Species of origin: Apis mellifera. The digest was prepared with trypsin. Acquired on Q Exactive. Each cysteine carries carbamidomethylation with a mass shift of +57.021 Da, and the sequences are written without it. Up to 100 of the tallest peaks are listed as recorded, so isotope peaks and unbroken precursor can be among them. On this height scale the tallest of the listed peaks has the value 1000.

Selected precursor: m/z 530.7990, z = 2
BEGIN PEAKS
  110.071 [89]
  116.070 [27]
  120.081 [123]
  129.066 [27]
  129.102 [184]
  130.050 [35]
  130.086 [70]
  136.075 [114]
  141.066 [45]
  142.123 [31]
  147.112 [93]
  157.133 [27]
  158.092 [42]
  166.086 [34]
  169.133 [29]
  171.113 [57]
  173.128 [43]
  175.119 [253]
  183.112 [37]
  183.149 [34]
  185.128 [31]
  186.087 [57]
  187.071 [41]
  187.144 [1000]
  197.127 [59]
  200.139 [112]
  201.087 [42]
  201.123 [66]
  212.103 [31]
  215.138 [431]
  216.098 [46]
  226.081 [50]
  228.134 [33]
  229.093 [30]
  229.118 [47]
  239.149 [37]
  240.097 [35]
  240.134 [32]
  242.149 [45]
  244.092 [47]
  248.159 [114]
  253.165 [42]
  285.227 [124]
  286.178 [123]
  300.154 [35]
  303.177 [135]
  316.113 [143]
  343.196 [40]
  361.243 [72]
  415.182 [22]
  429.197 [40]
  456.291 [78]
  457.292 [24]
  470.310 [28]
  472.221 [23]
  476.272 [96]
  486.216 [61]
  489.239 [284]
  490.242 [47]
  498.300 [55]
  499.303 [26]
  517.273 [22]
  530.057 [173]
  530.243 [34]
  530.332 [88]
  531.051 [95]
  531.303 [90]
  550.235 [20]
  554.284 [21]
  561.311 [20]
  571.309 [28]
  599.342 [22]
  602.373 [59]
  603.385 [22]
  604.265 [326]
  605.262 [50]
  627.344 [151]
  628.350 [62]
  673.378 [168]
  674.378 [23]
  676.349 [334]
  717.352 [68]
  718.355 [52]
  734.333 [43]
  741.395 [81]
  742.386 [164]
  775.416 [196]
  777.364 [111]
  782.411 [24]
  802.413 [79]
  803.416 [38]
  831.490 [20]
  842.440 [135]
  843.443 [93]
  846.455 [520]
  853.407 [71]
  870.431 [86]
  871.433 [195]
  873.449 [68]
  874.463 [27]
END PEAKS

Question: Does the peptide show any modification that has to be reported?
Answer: No, there is none to report.

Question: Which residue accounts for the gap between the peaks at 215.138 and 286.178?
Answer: They sit 71.040 apart, and that matches alanine (A) (residue mass 71.037).

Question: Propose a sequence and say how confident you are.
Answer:
1. TLAVAEDLTK (confidence 0.99)

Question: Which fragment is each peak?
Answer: 147.112 -> y(1), 248.159 -> y(2), 361.243 -> y(3), 476.272 -> y(4), 676.349 -> y(6), 775.416 -> y(7), 846.455 -> y(8), 215.138 -> b(2), 286.178 -> b(3), 129.102 -> y(1)-H2O, 130.086 -> y(1)-NH3, 197.127 -> b(2)-H2O, 187.144 -> a(2), 242.149 -> int(AVA), 300.154 -> int(VAE), 316.113 -> int(AED), 415.182 -> int(VAED), 429.197 -> int(AEDL)

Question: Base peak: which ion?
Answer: What appears at m/z 187.144 is a(2), namely the first 2 residues (TL), charge 1+, minus CO.